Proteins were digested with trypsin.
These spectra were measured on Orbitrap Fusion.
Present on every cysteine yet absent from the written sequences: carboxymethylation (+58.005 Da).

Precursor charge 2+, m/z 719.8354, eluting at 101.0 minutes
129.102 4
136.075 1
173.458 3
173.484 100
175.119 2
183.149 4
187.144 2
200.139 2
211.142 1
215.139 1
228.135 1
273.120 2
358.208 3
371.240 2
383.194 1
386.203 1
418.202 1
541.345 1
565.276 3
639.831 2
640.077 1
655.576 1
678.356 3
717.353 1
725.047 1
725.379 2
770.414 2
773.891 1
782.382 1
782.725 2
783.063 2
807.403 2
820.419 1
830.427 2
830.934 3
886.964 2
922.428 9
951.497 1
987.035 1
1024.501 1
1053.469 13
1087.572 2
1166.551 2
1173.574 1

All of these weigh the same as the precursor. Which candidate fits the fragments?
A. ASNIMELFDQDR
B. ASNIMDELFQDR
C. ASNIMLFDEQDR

Choose B, ASNIMDELFQDR. The b and y ions that match come to 7 for A, 10 for B and 7 for C.

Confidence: 99%
Peak annotations:
* 175.119 = y1
* 273.120 = b3
* 358.208 = a4
* 386.203 = b4
* 418.202 = y3
* 565.276 = y4
* 678.356 = y5
* 807.403 = y6
* 922.428 = y7
* 1053.469 = y8
* 1166.551 = y9